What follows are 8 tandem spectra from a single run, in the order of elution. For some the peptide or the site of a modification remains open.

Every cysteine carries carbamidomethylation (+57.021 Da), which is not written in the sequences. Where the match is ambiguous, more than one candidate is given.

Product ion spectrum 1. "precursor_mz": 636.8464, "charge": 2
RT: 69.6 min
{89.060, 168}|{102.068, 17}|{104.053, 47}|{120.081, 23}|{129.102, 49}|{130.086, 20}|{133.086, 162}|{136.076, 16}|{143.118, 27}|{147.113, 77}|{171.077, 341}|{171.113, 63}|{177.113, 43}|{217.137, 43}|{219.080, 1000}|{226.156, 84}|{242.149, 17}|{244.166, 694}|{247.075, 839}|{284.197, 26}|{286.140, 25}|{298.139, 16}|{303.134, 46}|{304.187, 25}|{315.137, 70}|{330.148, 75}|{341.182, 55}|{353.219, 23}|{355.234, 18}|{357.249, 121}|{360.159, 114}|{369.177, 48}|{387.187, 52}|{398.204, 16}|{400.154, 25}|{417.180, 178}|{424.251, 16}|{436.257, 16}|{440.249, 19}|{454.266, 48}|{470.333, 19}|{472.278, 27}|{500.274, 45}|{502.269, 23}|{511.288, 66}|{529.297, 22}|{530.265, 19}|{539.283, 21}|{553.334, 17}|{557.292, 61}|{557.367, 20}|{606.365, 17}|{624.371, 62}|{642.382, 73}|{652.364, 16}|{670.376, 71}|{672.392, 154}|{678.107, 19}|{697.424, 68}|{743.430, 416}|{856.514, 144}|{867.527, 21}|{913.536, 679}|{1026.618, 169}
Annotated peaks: y_1 = 147.113 | y_2 = 244.166 | y_3 = 357.249 | y_4 = 470.333 | y_5 = 557.367 | y_6 = 672.392 | y_7 = 743.430 | y_8 = 856.514 | y_9 = 913.536 | y_10 = 1026.618 | b_2 = 247.075 | b_3 = 360.159 | b_4 = 417.180 | b_5 = 530.265 | y_1-H2O = 129.102 | y_1-NH3 = 130.086 | y_2-H2O = 226.156 | a_2 = 219.080 | a_5 = 502.269 | internal LG-CO = 143.118 | internal LG = 171.113 | internal GLA = 242.149 | internal LGL = 284.197 | internal LGLA = 355.234 | internal LAS[Formyl]S = 387.187 | imm. M = 104.053
Candidates, best first:
* DMLGLAS[Formyl]SLLPK (85%)
* DMLGLASS[Formyl]LLPK (5%)
Localization is not certain.

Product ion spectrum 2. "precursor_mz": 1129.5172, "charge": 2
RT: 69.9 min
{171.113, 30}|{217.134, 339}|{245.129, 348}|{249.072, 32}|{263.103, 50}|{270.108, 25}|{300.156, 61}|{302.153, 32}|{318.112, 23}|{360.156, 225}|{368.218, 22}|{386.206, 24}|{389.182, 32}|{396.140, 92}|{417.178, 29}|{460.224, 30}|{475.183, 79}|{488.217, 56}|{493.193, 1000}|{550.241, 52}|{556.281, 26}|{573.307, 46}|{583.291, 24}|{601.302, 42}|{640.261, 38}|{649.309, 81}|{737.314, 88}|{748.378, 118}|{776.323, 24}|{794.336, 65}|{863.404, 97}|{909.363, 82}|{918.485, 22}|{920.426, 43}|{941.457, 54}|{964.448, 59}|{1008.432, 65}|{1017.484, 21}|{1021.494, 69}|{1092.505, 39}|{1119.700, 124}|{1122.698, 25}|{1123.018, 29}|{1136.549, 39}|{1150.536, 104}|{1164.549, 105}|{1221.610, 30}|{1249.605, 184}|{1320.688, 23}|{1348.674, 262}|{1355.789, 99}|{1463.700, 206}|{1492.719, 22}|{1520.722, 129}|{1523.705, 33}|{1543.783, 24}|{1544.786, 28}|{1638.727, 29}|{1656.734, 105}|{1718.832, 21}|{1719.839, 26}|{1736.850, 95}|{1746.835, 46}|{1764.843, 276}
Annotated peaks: y_2 = 249.072 | y_3 = 396.140 | y_4 = 493.193 | y_5 = 640.261 | y_6 = 737.314 | y_7 = 794.336 | y_8 = 909.363 | y_9 = 1008.432 | y_14 = 1656.734 | b_2 = 171.113 | b_3 = 300.156 | b_5 = 488.217 | b_6 = 601.302 | b_9 = 1021.494 | b_10 = 1150.536 | b_11 = 1249.605 | b_12 = 1348.674 | b_13 = 1463.700 | b_14 = 1520.722 | b_16 = 1764.843 | y_4-H2O = 475.183 | y_7-H2O = 776.323 | y_14-H2O = 1638.727 | b_6-H2O = 583.291 | b_16-H2O = 1746.835 | a_5 = 460.224 | a_6 = 573.307 | a_11 = 1221.610 | a_14 = 1492.719 | a_16 = 1736.850 | internal PF-CO = 217.134 | internal PF = 245.129 | internal FD = 263.103 | internal N[Deamidated]GP = 270.108 | internal MGL = 302.153 | internal GEM = 318.112 | internal PFD = 360.156 | internal N[Deamidated]GPF = 417.178 | internal PWHE = 550.241 | internal PWHEV = 649.309 | internal PWHEVV = 748.378
Candidates, best first:
* LGEMGLPWHEVVN[Deamidated]GPFPFDD as its M+1 isotope (90%)

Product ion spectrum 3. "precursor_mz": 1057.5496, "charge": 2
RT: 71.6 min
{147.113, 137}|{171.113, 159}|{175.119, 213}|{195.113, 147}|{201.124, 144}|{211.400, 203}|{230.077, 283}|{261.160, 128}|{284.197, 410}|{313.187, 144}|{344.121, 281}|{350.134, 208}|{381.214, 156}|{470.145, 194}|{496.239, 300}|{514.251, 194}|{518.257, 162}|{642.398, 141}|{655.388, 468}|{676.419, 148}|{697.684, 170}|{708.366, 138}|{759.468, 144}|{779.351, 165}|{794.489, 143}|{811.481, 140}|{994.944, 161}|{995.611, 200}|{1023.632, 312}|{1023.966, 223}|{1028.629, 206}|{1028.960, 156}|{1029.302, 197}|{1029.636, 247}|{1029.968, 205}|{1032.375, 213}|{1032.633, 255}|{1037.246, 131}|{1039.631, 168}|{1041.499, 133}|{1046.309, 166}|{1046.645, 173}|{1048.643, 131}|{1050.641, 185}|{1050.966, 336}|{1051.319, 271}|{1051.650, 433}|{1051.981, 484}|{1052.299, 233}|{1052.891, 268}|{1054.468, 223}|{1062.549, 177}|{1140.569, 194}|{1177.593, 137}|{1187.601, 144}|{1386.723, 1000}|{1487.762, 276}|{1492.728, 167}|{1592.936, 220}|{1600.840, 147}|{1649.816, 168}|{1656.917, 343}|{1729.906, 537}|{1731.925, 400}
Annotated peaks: y_1 = 175.119 | y_8 = 1062.549 | y_11 = 1386.723 | y_12 = 1487.762 | y_13 = 1600.840 | y_14 = 1729.906 | b_5 = 514.251 | b_5-H2O = 496.239
Candidates, best first:
* [Delta:H(2)C(2)]-ASISELTPQVWEIMQTVR (35%)

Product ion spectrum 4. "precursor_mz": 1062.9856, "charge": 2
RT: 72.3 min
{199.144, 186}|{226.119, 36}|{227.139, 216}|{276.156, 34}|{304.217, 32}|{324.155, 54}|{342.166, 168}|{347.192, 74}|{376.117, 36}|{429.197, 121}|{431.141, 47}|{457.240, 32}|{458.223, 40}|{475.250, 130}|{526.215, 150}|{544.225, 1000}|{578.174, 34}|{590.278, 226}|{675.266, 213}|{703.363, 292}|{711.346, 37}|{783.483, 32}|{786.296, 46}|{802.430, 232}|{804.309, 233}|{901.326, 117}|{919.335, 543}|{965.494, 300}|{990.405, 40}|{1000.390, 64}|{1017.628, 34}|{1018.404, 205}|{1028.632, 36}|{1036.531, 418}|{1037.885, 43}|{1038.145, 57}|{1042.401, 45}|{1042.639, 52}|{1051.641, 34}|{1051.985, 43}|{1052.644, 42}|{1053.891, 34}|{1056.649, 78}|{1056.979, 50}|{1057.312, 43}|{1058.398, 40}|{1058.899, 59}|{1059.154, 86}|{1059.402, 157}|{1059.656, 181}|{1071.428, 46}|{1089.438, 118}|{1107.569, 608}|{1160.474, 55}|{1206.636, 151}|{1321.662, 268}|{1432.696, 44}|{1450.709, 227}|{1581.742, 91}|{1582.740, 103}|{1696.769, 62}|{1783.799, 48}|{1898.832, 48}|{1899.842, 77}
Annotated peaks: y_2 = 276.156 | y_3 = 347.192 | y_4 = 475.250 | y_5 = 590.278 | y_6 = 703.363 | y_7 = 802.430 | y_8 = 965.494 | y_9 = 1036.531 | y_10 = 1107.569 | y_11 = 1206.636 | y_12 = 1321.662 | y_13 = 1450.709 | y_14 = 1581.742 | y_15 = 1696.769 | y_16 = 1783.799 | y_17 = 1898.832 | b_2 = 227.139 | b_3 = 342.166 | b_4 = 429.197 | b_5 = 544.225 | b_6 = 675.266 | b_7 = 804.309 | b_8 = 919.335 | b_9 = 1018.404 | b_10 = 1089.438 | b_11 = 1160.474 | y_4-H2O = 457.240 | y_4-NH3 = 458.223 | y_13-H2O = 1432.696 | b_3-H2O = 324.155 | b_5-H2O = 526.215 | b_7-H2O = 786.296 | b_8-H2O = 901.326 | b_9-H2O = 1000.390 | b_10-H2O = 1071.428 | a_2 = 199.144 | a_9 = 990.405 | internal DME = 376.117 | y_14 isotope = 1582.740 | y_17 isotope = 1899.842
Candidates, best first:
* [Delta:H(2)C(2)]-ISDSDMEDVAAYVLDQAEK (85%)

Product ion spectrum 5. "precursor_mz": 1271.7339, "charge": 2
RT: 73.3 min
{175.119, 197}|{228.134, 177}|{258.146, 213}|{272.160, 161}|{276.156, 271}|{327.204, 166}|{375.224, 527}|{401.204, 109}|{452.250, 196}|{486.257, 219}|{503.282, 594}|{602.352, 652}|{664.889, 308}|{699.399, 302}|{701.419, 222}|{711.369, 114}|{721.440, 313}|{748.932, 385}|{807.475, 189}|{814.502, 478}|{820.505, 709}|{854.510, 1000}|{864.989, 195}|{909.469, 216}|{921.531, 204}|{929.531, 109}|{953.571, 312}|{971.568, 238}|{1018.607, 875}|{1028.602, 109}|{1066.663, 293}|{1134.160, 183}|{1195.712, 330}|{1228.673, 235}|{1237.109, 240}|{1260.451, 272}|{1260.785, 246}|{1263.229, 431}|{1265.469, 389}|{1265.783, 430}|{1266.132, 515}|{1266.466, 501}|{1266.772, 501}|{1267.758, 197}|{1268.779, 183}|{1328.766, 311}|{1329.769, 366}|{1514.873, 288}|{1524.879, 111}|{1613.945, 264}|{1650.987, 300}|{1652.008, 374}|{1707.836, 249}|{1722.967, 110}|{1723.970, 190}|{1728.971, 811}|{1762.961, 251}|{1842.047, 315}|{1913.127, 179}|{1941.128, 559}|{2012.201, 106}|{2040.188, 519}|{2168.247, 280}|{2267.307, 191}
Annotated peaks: y_2 = 276.156 | y_3 = 375.224 | y_4 = 503.282 | y_5 = 602.352 | y_6 = 701.419 | y_7 = 814.502 | y_8 = 929.531 | y_9 = 1028.602 | y_14 = 1524.879 | y_16 = 1722.967 | b_5 = 452.250 | b_7 = 721.440 | b_8 = 820.505 | b_10 = 1018.607 | b_13 = 1328.766 | b_13++ = 664.889 | b_15 = 1514.873 | b_16 = 1613.945 | b_16++ = 807.475 | b_17 = 1728.971 | b_17++ = 864.989 | b_18 = 1842.047 | b_18++ = 921.531 | b_19 = 1941.128 | b_20 = 2040.188 | b_21 = 2168.247 | b_22 = 2267.307 | b_22++ = 1134.160 | y_2-H2O = 258.146 | y_4-NH3 = 486.257 | b_14-H2O++ = 699.399 | b_15-H2O++ = 748.932 | a_19 = 1913.127 | a_20 = 2012.201 | precursor-NH3++ = 1263.229 | internal VQ = 228.134 | internal VVQ = 327.204 | internal SVVD = 401.204 | b_13 isotope = 1329.769 | y_16 isotope = 1723.970
Candidates, best first:
* LN[Ammonia-loss]GIALRVPTPNVSVVDLVVQVEK (30%)

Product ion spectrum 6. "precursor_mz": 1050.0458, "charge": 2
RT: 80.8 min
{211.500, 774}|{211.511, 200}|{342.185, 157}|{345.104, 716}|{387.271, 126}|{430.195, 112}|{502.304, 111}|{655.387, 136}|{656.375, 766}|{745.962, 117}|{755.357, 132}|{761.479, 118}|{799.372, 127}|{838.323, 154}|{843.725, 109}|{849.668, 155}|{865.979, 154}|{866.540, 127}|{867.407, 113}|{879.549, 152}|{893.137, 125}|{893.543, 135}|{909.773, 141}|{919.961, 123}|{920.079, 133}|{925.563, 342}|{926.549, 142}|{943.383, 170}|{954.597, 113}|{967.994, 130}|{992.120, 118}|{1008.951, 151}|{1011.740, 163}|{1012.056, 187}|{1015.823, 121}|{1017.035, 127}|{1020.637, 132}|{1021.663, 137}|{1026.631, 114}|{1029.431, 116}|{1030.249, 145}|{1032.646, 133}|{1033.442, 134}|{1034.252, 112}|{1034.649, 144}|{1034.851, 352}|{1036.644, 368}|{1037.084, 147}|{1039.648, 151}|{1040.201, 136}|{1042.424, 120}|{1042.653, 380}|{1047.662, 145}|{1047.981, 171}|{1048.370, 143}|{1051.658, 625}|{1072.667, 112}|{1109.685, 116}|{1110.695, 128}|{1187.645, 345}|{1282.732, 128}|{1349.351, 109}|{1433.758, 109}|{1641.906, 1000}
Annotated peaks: y_3 = 387.271 | y_4 = 502.304 | y_6 = 656.375 | y_9 = 925.563 | y_11 = 1187.645 | y_15 = 1641.906 | b_3 = 345.104 | b_7 = 799.372 | y_12-H2O = 1282.732 | internal PIM = 342.185
Candidates, best first:
* DNN[Deamidated]IPIMIFDLGVPGN[Deamidated]IVR (35%)
* DN[Deamidated]NIPIMIFDLGVPGN[Deamidated]IVR (30%)
Localization is not certain.

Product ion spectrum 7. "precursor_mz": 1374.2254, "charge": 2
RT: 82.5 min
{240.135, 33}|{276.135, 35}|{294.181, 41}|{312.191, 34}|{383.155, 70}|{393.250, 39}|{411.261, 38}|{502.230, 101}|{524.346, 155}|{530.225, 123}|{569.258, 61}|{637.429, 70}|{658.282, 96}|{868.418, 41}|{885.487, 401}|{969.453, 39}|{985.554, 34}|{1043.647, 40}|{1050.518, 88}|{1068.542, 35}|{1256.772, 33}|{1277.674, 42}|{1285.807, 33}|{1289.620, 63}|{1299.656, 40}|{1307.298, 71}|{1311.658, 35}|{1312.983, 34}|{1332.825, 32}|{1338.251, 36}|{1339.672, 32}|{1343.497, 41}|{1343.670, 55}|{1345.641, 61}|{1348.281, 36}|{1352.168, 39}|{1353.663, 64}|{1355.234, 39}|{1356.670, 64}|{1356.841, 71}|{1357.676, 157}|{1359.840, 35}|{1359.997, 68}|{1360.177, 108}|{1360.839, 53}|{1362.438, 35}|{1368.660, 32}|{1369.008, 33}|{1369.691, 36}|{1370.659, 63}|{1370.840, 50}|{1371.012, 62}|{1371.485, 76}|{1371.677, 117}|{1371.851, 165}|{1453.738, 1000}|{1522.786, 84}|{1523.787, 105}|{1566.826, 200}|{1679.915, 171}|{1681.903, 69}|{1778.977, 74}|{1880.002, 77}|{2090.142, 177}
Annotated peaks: y_7 = 885.487 | y_11 = 1299.656 | y_12 = 1356.670 | y_13 = 1453.738 | y_14 = 1566.826 | y_15 = 1679.915 | y_16 = 1778.977 | y_17 = 1880.002 | y_19 = 2090.142 | b_4 = 383.155 | b_5 = 530.225 | b_6 = 658.282 | b_8 = 868.418 | b_9 = 969.453 | b_10 = 1068.542 | y_12-NH3 = 1339.672 | b_10-H2O = 1050.518 | b_12-NH3 = 1277.674 | a_3 = 240.135 | a_5 = 502.230 | internal FQ = 276.135 | internal PIT-H2O = 294.181 | internal PIT = 312.191 | internal PITV = 411.261 | internal PITVL = 524.346 | internal PGGEEV = 569.258 | internal PITVLL = 637.429
Candidates, best first:
* D[Dehydrated]GIDFQPITVLLPGGEEVPFFFTVK (20%)
* DGID[Dehydrated]FQPITVLLPGGEEVPFFFTVK (20%)
Localization is not certain.

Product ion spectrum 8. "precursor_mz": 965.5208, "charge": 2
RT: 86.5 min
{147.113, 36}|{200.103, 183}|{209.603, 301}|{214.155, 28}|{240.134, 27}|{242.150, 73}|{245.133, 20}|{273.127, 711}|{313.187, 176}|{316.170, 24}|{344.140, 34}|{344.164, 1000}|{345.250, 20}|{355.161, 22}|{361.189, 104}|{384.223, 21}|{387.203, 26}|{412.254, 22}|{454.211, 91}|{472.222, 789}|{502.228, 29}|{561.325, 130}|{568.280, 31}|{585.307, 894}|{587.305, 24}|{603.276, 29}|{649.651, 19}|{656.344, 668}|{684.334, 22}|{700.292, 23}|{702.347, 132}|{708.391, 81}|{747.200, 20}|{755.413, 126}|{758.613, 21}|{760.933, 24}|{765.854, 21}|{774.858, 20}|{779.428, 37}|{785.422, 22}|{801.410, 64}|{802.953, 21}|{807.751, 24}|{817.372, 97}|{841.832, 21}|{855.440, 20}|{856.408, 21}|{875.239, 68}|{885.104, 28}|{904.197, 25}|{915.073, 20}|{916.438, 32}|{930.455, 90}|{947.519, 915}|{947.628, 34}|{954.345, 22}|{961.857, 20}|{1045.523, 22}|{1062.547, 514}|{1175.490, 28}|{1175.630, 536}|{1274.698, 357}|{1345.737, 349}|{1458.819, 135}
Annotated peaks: y_1 = 147.113 | y_3 = 345.250 | y_5 = 561.325 | y_6 = 708.391 | y_7 = 779.428 | y_9 = 947.519 | y_10 = 1062.547 | y_11 = 1175.630 | y_12 = 1274.698 | y_13 = 1345.737 | y_14 = 1458.819 | b_2 = 273.127 | b_3 = 344.164 | b_4 = 472.222 | b_5 = 585.307 | b_6 = 656.344 | b_7 = 755.413 | y_10-NH3 = 1045.523 | b_4-H2O = 454.211 | b_5-NH3 = 568.280 | a_2 = 245.133 | a_3 = 316.170 | internal AQ = 200.103 | internal QL-CO = 214.155 | internal PAA = 240.134 | internal QL = 242.150 | internal LAQ = 313.187 | internal DPAA = 355.161 | internal AQLA = 384.223 | internal PAAF = 387.203 | internal QLAV = 412.254 | internal PAAFSE = 603.276
Candidates, best first:
* [Formyl]-MLAQLAVLDPAAFSEVVK (90%)

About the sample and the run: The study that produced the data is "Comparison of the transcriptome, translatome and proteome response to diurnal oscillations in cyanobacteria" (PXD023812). Species: Synechocystis sp. PCC 6803 substr. GT-I. Conditions of this sample: strain: PCC 6803 substrain GT-I; material: cells; medium: BG-11; setting: turbidostat photobioreactor, artificial day-night light regime, 7% CO2. Proteins were digested with trypsin. Data were collected with HCD fragmentation on Q Exactive HF.